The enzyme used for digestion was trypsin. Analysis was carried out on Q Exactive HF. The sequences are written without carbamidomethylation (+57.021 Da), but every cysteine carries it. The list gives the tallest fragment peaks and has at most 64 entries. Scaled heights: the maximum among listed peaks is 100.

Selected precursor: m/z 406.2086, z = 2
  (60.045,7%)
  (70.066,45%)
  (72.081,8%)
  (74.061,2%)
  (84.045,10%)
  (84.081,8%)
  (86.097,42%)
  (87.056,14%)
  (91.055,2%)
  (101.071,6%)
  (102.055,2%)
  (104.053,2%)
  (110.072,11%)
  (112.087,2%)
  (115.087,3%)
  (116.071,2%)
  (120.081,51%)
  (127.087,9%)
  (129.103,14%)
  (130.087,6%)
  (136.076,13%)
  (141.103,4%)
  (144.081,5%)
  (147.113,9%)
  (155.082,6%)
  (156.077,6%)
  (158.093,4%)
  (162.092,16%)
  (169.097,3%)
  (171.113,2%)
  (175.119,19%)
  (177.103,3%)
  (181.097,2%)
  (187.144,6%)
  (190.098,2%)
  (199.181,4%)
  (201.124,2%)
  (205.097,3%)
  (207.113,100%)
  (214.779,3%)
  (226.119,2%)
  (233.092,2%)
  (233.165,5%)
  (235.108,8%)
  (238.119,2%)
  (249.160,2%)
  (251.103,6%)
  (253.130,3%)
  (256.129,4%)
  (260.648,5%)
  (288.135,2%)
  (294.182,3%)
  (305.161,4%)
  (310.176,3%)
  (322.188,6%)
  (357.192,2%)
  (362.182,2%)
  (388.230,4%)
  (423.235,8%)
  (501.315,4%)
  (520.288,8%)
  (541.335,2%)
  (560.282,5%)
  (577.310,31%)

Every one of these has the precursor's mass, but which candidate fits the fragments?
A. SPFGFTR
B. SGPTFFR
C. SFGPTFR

C
Matched ions (b and y): 2 for A, 2 for B and 7 for C.

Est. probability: 0.95
Ions assigned: 60.045 [a(1)], 70.066 [imm P], 74.061 [imm T], 112.087 [imm R-NH3], 120.081 [imm F], 127.087 [GP-CO internal], 155.082 [GP internal], 158.093 [y(1)-NH3], 175.119 [y(1)], 177.103 [FG-CO internal], 205.097 [FG internal], 207.113 [a(2)], 235.108 [b(2)], 238.119 [GPT-H2O internal], 256.129 [GPT internal], 260.648 [y(4)++], 305.161 [y(2)-NH3], 322.188 [y(2)], 423.235 [y(3)], 520.288 [y(4)], 560.282 [y(5)-NH3], 577.310 [y(5)]